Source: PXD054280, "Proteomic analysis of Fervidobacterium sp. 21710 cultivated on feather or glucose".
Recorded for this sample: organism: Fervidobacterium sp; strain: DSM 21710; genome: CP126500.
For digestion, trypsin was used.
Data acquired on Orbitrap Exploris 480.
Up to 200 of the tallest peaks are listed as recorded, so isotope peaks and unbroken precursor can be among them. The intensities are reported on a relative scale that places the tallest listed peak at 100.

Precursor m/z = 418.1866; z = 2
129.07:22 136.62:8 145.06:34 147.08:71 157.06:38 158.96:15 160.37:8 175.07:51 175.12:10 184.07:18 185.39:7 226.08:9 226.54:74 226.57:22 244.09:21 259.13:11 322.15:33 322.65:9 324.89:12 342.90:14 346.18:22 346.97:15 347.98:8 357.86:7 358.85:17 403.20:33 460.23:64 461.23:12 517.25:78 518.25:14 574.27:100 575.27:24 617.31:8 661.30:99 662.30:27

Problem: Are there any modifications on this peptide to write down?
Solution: No modification to report.

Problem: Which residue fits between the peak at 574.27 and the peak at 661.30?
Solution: The interval measures 87.03 and matches serine (S), residue mass 87.03.

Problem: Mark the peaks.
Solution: 175.12 -> y1 +R; 346.18 -> y4 +GGG; 403.20 -> y5 +G; 460.23 -> y6 +G; 517.25 -> y7 +G; 259.13 -> y7²⁺; 574.27 -> y8 +G; 661.30 -> y9 +S; 175.07 -> b2 +SS; 322.15 -> y9-H2O²⁺; 157.06 -> b2-H2O; 244.09 -> b3-H2O; 147.08 -> a2; 145.06 -> internal-SG; 322.65 -> y9-H2O²⁺+i; 518.25 -> y7+i; 575.27 -> y8+i; 662.30 -> y9+i

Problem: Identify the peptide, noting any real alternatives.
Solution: SSSGGGGGGGR (0.99)

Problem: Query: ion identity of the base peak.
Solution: m/z 574.27, ion y8, the last 8 residues (GGGGGGGR), charge 1+.